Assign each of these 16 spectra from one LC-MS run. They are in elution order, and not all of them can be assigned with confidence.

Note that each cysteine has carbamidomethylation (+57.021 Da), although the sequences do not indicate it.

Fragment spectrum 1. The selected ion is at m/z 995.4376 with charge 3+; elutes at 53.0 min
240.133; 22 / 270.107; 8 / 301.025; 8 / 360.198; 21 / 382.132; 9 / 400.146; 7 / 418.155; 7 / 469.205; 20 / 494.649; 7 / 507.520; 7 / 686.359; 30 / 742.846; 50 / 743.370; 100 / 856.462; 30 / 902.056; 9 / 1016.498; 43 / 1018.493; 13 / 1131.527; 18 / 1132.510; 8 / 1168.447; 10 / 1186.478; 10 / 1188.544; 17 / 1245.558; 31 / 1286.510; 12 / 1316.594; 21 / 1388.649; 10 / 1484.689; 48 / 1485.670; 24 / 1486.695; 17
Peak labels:
ion	m/z
internal-PAA	240.133
internal-PGD	270.107
y4+	360.198
b5-H2O+	400.146
b5+	418.155
internal-PAAGGN[+0.9840]	469.205
y7+	686.359
y16++	742.846
y8+	743.370
y9+	856.462
y10+	1016.498
y11+	1131.527
y12+	1188.544
y13+	1245.558
b14-H2O+	1286.510
y14+	1316.594
y16+	1484.689
Top candidate: SEGGSPGDTGPTCTPVPAAGGN[+0.9840]CLGPTQGGAR [very likely, 90%]

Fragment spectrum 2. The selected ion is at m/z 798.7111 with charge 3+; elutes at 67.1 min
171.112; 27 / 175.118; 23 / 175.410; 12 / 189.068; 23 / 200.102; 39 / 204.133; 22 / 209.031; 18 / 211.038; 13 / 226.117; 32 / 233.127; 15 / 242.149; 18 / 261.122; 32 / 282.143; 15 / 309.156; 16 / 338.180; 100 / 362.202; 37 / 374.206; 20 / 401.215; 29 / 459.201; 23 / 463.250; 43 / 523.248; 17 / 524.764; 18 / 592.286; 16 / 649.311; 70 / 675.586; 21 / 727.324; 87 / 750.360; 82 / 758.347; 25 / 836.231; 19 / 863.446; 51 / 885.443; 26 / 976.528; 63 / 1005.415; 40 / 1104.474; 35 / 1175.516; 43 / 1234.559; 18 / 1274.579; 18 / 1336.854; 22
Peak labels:
ion	m/z
a2+	171.112
y1+	175.118
internal-AVA	242.149
b3-H2O+	309.156
y2+	338.180
internal-PYL	374.206
y5+	727.324
b8+	885.443
y7+	1005.415
y8+	1104.474
y9+	1175.516
y10+	1274.579
Top candidate: TPQGQPYLYAVAVYDHHDYR with an M+1 precursor [very likely, 90%]

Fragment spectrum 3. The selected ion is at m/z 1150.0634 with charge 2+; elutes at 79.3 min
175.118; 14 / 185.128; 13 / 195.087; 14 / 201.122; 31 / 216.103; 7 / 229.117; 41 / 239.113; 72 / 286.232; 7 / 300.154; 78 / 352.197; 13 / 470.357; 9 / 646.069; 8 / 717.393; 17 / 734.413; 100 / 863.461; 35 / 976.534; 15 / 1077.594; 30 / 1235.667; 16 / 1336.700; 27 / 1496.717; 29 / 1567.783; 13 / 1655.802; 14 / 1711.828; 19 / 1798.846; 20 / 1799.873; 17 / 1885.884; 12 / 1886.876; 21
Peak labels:
ion	m/z
y1+	175.118
internal-IA	185.128
a2+	201.122
b2+	229.117
b3+	300.154
y6-NH3+	717.393
y6+	734.413
y7+	863.461
y8+	976.534
y9+	1077.594
y11+	1235.667
y12+	1336.700
y13+	1496.717
y14+	1567.783
y16+	1711.828
y17+	1798.846
y18+	1885.884
y18+ isotope	1886.876
Top candidate: DIALSSGSACTSATLEPSYVLR with an M+1 precursor [near certain, 99%]

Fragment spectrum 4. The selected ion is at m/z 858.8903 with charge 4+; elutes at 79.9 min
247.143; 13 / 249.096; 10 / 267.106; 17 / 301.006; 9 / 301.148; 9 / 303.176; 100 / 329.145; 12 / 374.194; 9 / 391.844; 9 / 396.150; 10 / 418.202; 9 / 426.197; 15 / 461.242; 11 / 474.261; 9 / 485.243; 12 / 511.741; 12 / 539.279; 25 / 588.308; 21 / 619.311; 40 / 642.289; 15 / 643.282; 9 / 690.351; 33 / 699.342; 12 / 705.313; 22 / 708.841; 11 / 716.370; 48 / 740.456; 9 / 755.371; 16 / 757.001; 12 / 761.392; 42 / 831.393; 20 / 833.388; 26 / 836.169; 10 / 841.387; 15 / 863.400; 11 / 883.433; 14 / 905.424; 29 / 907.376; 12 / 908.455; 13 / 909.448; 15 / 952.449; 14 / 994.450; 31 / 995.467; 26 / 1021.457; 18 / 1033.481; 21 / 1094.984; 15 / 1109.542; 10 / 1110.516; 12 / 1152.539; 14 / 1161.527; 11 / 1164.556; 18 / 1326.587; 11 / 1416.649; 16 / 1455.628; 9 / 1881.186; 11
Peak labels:
ion	m/z
b2+	247.143
y2+	303.176
internal-EHE	396.150
y3+	418.202
y5+	588.308
b5+	642.289
y6-NH3+	699.342
y6+	716.370
b6+	755.371
y7+	831.393
y15++	841.387
b7+	883.433
b8-H2O+	952.449
y8+	994.450
y18++	1021.457
y19++	1094.984
y10+	1164.556
Top candidate: VFEHELQSCLFSCIHEGGHGLYDQGLDQR with an M+1 precursor [near certain, 99%]

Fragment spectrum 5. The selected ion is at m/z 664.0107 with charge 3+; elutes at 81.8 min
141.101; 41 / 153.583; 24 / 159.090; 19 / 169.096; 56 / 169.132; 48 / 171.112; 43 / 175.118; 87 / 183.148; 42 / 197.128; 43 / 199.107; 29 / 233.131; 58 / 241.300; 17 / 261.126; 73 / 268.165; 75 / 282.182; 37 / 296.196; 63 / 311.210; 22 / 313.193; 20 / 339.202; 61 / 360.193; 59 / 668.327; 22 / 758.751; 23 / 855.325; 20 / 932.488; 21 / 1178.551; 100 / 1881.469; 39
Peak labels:
ion	m/z
y1+	175.118
b2-CH4SO+	197.128
a2+	233.131
b2+	261.126
internal-VPA	268.165
internal-ALP	282.182
b3-CH4SO+	296.196
internal-PAVA	339.202
b3+	360.193
y6+	668.327
y10+	1178.551
Top candidate: M[+15.9949]LVPAVALPEFHFSSATR with an M+1 precursor [very likely, 85%]

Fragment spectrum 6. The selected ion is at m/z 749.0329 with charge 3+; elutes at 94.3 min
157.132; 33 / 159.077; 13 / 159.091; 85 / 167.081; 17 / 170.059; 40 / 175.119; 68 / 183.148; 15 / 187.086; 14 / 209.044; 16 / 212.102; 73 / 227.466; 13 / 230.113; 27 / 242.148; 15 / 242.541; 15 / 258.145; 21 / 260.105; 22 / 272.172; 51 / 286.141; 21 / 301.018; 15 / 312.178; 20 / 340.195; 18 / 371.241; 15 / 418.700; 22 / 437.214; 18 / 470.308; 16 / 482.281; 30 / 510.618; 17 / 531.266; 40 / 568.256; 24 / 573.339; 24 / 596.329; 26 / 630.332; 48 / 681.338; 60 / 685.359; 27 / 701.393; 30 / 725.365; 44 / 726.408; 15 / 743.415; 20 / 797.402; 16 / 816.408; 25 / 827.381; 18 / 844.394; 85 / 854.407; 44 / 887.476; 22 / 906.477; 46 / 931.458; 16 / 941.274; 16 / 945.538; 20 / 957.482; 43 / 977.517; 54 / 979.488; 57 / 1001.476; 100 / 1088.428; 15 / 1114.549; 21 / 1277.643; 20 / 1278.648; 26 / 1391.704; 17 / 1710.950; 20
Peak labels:
ion	m/z
y1+	175.119
a3+	258.145
internal-GAM	260.105
b3+	286.141
y2+	312.178
y7-H2O++	418.700
internal-PPNGA	437.214
y4+	482.281
internal-PPNGAM	568.256
y5+	596.329
y6+	725.365
y14-H2O++	816.408
y7+	854.407
y17++	979.488
y8+	1001.476
y9+	1114.549
y10+	1277.643
y10+ isotope	1278.648
Top candidate: DGLPPNGAMLYIFEENGLHR with an M+2 precursor [near certain, 98%]

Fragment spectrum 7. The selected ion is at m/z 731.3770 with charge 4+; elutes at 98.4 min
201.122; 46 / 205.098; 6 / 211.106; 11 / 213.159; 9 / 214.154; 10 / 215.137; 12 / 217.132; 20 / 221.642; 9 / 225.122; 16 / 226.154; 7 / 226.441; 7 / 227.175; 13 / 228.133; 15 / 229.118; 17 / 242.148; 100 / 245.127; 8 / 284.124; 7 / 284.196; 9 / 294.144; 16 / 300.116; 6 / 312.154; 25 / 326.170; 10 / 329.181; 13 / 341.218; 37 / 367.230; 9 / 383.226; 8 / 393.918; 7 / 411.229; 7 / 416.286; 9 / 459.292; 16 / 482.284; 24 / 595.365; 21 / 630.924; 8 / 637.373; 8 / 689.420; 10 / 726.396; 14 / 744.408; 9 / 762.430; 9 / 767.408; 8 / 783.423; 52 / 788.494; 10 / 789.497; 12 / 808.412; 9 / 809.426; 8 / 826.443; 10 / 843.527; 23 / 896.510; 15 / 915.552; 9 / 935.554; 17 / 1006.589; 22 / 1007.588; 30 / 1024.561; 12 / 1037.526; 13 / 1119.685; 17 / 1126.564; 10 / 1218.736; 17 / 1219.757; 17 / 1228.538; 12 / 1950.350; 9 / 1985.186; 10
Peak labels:
ion	m/z
a2+	201.122
b2-H2O+	211.106
b2+	229.118
internal-IAV	284.196
b3-H2O+	312.154
internal-TVQ	329.181
internal-VQL	341.218
b4-H2O+	411.229
y4+	482.284
y5+	595.365
y6+	726.396
y7+	783.423
y8+	896.510
y9+	1024.561
y20++	1126.564
Top candidate: EVTVQLGDADVQKWAQEQLGMIAVHR with an M+1 precursor [very likely, 90%]

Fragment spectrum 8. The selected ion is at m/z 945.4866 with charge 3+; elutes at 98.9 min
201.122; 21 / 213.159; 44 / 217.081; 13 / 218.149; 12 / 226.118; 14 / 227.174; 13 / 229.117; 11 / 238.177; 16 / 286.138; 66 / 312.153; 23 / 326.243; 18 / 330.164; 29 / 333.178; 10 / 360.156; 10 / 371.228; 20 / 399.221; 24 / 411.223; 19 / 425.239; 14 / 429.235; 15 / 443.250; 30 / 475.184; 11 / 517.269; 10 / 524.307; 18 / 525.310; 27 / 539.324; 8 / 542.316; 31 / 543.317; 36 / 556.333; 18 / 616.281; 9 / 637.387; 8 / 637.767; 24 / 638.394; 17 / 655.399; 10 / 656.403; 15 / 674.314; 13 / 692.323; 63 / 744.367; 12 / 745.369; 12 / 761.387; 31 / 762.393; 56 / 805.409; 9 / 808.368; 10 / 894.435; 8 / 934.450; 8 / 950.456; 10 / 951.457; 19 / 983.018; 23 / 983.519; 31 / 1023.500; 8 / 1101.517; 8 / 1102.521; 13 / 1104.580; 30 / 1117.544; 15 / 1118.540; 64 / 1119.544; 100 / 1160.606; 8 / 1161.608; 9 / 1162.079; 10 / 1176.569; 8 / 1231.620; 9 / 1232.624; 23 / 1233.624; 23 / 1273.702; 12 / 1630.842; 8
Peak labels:
ion	m/z
y2-NH3+	201.122
y2+	218.149
b3+	286.138
y3+	333.178
internal-PFD	360.156
a4+	371.228
b4+	399.221
internal-PFDD	475.184
y6-H2O+	674.314
y6+	692.323
y7+	805.409
y8+	934.450
b10-NH3+	950.456
y17++	983.018
y17++ isotope	983.519
y21++	1162.079
y10+	1176.569
Top candidate: AVDLIN[+0.9840]AGDPDRPPLIIEEIPFDDAK [toss-up, 50%]; or AVDLINAGDPDRPPLIIEEIPFDDAK with an M+1 precursor [toss-up, 40%]
The extra dalton could be deamidation or an isotope peak.

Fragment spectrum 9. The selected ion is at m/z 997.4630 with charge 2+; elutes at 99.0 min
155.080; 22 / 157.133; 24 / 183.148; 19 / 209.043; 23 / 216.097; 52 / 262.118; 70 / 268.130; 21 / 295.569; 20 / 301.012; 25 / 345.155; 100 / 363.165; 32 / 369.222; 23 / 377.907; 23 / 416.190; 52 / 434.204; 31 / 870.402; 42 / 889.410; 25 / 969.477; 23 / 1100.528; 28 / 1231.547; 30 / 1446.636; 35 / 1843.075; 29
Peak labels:
ion	m/z
internal-NT	216.097
b2+	262.118
b3-H2O+	345.155
b3+	363.165
b4-H2O+	416.190
b4+	434.204
y7+	870.402
y8+	969.477
y10+	1231.547
y12+	1446.636
Top candidate: FNTAISQMMVFTNEMTK with an M+1 precursor [near certain, 99%]

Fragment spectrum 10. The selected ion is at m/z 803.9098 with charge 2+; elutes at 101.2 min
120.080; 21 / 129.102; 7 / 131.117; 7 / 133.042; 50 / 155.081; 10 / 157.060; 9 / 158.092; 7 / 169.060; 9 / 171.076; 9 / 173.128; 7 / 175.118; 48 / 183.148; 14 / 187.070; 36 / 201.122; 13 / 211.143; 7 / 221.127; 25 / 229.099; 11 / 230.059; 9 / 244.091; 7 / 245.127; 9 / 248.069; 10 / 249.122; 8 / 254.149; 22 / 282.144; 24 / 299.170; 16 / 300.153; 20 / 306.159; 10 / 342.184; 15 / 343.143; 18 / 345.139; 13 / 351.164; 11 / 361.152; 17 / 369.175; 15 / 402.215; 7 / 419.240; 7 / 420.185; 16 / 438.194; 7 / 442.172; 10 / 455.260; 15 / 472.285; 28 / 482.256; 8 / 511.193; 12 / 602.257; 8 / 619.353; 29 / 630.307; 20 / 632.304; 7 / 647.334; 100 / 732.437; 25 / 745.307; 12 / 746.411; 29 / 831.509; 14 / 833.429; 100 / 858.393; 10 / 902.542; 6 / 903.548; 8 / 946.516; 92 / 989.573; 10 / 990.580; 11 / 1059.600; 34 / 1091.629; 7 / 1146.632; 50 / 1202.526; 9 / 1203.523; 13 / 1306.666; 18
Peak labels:
ion	m/z
Imm-C(cam)	133.042
y1-NH3+	158.092
b2-H2O+	169.060
internal-SL-CO	173.128
y1+	175.118
b2+	187.070
internal-SL	201.122
internal-PM	229.099
internal-CS-H2O	230.059
internal-CS	248.069
b3-H2O+	282.144
b3+	300.153
y2+	306.159
internal-PML	342.184
internal-LCS-H2O	343.143
internal-LCS	361.152
y3-NH3+	402.215
y3+	419.240
b4-H2O+	442.172
y5-NH3+	630.307
y5+	647.334
y6+	746.411
y7+	833.429
y8+	946.516
y9+	1059.600
y10+	1146.632
y11+	1306.666
Top candidate: EGLCSLLSVPMLMR with an M+1 precursor [near certain, 99%]

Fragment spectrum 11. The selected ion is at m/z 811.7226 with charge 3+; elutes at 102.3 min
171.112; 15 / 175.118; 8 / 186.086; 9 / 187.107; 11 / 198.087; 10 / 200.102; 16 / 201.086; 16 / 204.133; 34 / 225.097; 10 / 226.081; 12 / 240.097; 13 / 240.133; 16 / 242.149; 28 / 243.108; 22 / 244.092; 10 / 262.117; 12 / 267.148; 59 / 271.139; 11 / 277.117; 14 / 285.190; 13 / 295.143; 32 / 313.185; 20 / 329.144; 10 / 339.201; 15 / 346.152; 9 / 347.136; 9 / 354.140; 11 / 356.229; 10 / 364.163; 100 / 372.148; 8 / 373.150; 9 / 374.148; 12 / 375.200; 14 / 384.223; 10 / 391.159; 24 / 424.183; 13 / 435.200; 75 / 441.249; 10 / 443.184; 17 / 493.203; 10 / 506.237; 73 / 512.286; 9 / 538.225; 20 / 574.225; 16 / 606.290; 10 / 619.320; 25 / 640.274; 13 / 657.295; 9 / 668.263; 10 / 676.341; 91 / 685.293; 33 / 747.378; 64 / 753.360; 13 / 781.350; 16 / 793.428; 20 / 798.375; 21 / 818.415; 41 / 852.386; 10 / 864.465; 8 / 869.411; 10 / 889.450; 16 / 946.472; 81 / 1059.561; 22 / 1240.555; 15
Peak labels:
ion	m/z
internal-LG	171.112
y2-NH3+	187.107
internal-GAA	200.102
internal-AE	201.086
y2+	204.133
internal-EN-H2O	226.081
internal-LGA	242.149
internal-QN	243.108
internal-EN	244.092
internal-NF	262.117
a2+	267.148
internal-GAAA	271.139
internal-FE	277.117
b2+	295.143
internal-LGAA	313.185
internal-AEQ	329.144
y3-H2O+	346.152
y3-NH3+	347.136
internal-EQN-H2O	354.140
y3+	364.163
internal-EQN	372.148
internal-FEN-H2O	373.150
internal-QNM	374.148
internal-NFI	375.200
internal-FEN	391.159
b3+	424.183
y4+	435.200
internal-AEQN	443.184
y5+	506.237
b4+	538.225
y6+	619.320
a5+	657.295
b5-NH3+	668.263
y7+	676.341
b5+	685.293
y8+	747.378
b6-NH3+	781.350
b6+	798.375
y9+	818.415
b7-NH3+	852.386
b7+	869.411
y10+	889.450
y11+	946.472
y12+	1059.561
b10+	1240.555
Top candidate: FFENFIAEQNMLGAAAGLAACGK with an M+3 precursor [near certain, 99%]

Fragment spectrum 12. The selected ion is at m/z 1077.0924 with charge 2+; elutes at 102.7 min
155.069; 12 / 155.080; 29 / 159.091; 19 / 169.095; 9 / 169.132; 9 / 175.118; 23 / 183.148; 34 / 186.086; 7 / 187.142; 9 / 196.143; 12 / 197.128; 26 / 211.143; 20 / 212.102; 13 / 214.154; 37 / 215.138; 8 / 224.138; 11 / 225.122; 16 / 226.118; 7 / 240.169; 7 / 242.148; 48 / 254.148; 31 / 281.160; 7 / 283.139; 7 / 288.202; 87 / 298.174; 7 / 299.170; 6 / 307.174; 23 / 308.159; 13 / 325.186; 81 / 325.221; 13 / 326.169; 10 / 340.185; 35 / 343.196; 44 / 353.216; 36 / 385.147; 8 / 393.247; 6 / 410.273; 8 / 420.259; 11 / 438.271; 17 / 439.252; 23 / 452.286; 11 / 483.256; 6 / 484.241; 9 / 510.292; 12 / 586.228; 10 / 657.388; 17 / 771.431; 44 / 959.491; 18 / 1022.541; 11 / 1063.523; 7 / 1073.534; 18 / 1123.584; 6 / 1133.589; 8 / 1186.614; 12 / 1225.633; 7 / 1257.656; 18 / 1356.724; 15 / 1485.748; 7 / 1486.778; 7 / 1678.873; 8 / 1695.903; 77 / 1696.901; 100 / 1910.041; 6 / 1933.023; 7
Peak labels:
ion	m/z
internal-PG	155.080
y1+	175.118
internal-IP-CO	183.148
internal-IT-CO	187.142
internal-IT-H2O	197.128
internal-IP	211.143
a2+	214.154
internal-IT	215.138
b2-H2O+	224.138
b2-NH3+	225.122
b2+	242.148
y2+	288.202
internal-ALN	299.170
b3-H2O+	325.186
b3-NH3+	326.169
internal-PIE	340.185
b3+	343.196
b4-H2O+	438.271
b4-NH3+	439.252
internal-PGLTD	484.241
internal-PIEVA	510.292
y7+	771.431
y9+	959.491
y10+	1073.534
y11+	1186.614
y12+	1257.656
y13+	1356.724
y16-NH3+	1678.873
y16+	1695.903
y16+ isotope	1696.901
y18+	1910.041
Top candidate: QITIPIEVALNGMPGLTDIR with an M+2 precursor [near certain, 99%]

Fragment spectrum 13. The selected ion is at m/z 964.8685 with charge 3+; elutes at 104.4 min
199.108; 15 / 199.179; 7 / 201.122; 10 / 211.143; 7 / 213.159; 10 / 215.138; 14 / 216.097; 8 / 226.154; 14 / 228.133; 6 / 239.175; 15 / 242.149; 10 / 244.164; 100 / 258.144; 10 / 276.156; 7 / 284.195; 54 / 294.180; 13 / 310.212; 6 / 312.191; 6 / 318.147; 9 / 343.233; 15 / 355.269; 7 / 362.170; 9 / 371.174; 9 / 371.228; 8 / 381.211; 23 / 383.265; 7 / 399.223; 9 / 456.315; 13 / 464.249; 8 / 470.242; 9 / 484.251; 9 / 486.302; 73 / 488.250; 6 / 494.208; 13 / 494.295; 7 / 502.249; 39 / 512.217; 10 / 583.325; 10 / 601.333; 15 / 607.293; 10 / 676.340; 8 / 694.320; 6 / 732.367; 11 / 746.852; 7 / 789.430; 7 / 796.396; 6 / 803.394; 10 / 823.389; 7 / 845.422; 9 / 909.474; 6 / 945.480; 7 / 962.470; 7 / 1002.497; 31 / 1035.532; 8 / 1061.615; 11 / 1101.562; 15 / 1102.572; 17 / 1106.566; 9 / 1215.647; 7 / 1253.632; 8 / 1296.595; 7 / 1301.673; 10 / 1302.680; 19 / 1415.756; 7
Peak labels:
ion	m/z
y2-H2O+	226.154
y2+	244.164
b3+	284.195
internal-LVP	310.212
internal-VSM	318.147
y3+	343.233
a4+	355.269
b4+	383.265
y4+	456.315
b6-H2O+	583.325
b6+	601.333
b21-H2O++	1102.572
Top candidate: GLLVSMVLGPLHEAAFSQEELTILVPK with an M+1 precursor [toss-up, 60%]

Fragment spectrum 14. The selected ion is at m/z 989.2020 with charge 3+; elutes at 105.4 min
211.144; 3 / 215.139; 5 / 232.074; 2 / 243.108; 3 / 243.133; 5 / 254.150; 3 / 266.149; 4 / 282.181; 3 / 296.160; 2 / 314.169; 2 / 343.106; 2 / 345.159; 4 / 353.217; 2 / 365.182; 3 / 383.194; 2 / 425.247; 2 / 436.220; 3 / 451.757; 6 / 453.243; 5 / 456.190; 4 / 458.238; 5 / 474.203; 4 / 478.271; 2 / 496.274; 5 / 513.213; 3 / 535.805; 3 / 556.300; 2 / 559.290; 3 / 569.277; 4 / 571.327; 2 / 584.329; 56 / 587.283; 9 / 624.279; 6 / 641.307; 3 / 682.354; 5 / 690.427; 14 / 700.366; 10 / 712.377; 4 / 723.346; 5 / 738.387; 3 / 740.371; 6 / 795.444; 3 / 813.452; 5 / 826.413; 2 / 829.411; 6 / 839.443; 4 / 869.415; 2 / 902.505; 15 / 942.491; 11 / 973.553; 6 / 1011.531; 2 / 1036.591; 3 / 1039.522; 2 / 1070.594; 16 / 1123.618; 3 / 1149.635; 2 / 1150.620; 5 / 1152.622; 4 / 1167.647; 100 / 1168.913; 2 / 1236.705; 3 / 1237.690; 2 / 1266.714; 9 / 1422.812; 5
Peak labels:
ion	m/z
internal-PI	211.144
a2+	215.139
internal-AC	232.074
internal-AGN	243.108
b2+	243.133
internal-PPA	266.149
internal-PIA	282.181
b3-H2O+	296.160
b3+	314.169
internal-LAC	345.159
internal-GVVP	353.217
y8++	451.757
internal-PIAGN	453.243
b4-H2O+	456.190
internal-LACI	458.238
b4+	474.203
y9-H2O++	478.271
y10++	535.805
a5+	559.290
b5-H2O+	569.277
y11++	584.329
b5+	587.283
b6-H2O+	682.354
y6+	690.427
b6+	700.366
b7-H2O+	795.444
b7+	813.452
y8+	902.505
b8+	942.491
y9+	973.553
y20++	1011.531
y10+	1070.594
y11-H2O+	1149.635
y11-NH3+	1150.620
b10+	1152.622
y11+	1167.647
y12+	1266.714
y14+	1422.812
Top candidate: ELACIILEPIAGNM[+15.9949]GVVPPAPDFLAALR with an M+2 precursor [very likely, 90%]

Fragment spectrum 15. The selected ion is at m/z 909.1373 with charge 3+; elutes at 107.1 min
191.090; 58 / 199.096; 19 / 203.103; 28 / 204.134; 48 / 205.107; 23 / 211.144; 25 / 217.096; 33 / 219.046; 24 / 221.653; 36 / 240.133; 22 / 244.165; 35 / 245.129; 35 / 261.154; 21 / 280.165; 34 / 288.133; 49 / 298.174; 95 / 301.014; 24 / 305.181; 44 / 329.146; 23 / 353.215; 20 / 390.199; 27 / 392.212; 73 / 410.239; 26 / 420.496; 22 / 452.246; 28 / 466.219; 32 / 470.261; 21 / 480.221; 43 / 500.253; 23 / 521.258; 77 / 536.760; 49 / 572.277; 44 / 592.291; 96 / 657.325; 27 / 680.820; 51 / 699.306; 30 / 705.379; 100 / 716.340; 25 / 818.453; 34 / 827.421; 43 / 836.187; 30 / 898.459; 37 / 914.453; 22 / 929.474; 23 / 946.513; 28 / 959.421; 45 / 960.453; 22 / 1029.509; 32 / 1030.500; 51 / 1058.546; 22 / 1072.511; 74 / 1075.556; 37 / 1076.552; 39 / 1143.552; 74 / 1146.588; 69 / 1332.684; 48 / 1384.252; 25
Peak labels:
ion	m/z
b2+	203.103
y2+	204.134
y6-NH3++	288.133
b3-H2O+	298.174
y3+	305.181
internal-AEQ	329.146
y4+	392.212
internal-PSIAT	470.261
b5-H2O+	500.253
y5+	521.258
y6+	592.291
y7+	705.379
y8+	818.453
y9+	946.513
y10-NH3+	1058.546
y10+	1075.556
y10+ isotope	1076.552
y11+	1146.588
y12+	1332.684
Top candidate: TTIMASPSIATFGLWAEQLLAESTGK with an M+2 precursor [very likely, 90%]

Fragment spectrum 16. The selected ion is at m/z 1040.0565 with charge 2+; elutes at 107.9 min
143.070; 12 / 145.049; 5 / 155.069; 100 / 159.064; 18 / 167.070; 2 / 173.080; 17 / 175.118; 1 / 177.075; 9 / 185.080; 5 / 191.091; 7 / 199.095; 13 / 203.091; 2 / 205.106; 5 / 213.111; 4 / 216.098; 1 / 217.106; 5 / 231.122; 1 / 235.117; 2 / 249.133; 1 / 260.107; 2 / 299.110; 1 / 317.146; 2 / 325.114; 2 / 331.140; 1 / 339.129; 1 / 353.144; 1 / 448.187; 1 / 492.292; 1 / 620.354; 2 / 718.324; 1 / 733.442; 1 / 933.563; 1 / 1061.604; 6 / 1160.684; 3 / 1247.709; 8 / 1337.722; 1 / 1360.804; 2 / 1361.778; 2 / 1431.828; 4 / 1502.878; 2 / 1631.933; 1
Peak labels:
ion	m/z
y1+	175.118
b3+	317.146
b4+	448.187
y4+	492.292
y6+	620.354
b7+	718.324
y7+	733.442
y9+	933.563
y11+	1061.604
y12+	1160.684
y13+	1247.709
y14+	1360.804
y15+	1431.828
y16+	1502.878
Top candidate: TSQMQAAISVGASILGAFLGR with an M+1 precursor [very likely, 90%]

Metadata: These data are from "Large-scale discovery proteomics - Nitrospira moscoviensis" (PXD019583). Organism: Nitrospira moscoviensis. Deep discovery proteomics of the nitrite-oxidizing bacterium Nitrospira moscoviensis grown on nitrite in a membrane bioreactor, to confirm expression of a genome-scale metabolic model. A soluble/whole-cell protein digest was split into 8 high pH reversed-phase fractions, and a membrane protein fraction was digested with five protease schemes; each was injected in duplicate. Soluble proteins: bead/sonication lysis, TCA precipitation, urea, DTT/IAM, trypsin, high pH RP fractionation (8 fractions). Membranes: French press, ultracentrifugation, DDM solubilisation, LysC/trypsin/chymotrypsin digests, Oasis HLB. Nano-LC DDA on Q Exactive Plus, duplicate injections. Sample details: run type: fraction series; strain: M-1; genome: NZ_CP011801.1; material: cells; medium: NOB mineral salts medium with nitrite; setting: membrane bioreactor, steady state; extract: soluble protein fraction, high pH reversed-phase fractionated; fraction: high pH fraction 8. Digestion of the proteins employed trypsin.